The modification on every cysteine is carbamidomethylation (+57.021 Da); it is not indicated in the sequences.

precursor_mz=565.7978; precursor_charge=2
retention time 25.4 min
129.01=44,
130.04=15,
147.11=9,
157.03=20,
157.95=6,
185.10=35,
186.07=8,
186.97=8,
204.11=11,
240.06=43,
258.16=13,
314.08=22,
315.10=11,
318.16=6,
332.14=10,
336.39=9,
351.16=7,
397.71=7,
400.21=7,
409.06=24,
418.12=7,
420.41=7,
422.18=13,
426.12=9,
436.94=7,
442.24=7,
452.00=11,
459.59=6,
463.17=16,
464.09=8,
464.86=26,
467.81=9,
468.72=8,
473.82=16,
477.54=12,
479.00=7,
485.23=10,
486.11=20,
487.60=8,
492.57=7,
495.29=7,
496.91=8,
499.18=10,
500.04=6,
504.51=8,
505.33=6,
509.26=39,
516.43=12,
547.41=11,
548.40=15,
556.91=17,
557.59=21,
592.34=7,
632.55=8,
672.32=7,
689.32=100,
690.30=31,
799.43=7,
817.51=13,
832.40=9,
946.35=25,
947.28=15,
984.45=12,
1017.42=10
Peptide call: LAEKPEMQGK
P(correct): 0.99
Could also be: none close
Mods: none | Monoisotopic mass: 1129.5801 Da | Precursor mass error: +0.8 ppm | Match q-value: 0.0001
Explained peaks:
689.32: y6
129.01: y1-H2O
509.26: y9++
185.10: b2
690.30: y6 13C
946.35: y8
314.08: b3
157.03: a2
556.91: precursor-H2O++
463.17: y4
473.82: y8++
947.28: y8 13C
817.51: y7
984.45: b9
204.11: y2
1017.42: y9
332.14: y3
147.11: y1
672.32: y6-NH3
442.24: b4
592.34: y5

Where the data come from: Digestion was done with trypsin. Setup: Orbitrap Fusion, HCD. Expect fragment mass errors of up to 0.5 m/z.